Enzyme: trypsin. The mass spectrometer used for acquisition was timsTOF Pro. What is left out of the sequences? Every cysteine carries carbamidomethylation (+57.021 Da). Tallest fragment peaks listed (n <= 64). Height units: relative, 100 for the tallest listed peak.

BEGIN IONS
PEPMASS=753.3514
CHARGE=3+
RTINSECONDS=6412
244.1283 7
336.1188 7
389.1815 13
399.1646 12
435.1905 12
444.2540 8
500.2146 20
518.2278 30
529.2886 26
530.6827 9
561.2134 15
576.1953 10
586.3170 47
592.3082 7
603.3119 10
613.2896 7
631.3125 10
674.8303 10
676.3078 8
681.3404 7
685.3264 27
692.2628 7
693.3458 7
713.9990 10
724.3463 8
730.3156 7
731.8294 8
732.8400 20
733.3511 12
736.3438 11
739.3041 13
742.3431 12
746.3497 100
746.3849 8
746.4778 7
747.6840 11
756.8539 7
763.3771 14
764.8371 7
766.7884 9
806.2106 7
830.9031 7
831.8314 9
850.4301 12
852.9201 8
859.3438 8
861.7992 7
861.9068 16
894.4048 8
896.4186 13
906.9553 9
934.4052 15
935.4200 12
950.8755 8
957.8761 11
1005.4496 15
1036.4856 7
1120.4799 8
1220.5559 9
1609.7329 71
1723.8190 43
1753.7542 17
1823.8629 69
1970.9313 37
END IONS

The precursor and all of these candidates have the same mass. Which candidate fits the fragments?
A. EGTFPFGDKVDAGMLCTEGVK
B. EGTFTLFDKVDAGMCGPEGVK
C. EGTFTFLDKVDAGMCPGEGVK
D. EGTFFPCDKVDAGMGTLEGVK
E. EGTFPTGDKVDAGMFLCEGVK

Option B. Compare the matched b and y ions: 5 for A, 14 for B, 12 for C, 4 for D and 4 for E.

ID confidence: high
Ions assigned: {"244.1283": "internal DK", "435.1905": "b4", "518.2278": "b5-H2O", "529.2886": "y5", "586.3170": "y6", "631.3125": "b6-H2O", "731.8294": "y14++", "746.3497": "y7", "747.6840": "prec-NH3+++", "756.8539": "b14++", "852.9201": "y16-H2O++", "861.9068": "y16++", "934.4052": "y9", "1005.4496": "y10", "1036.4856": "y19++", "1120.4799": "y11", "1609.7329": "y15", "1823.8629": "y17", "1970.9313": "y18"}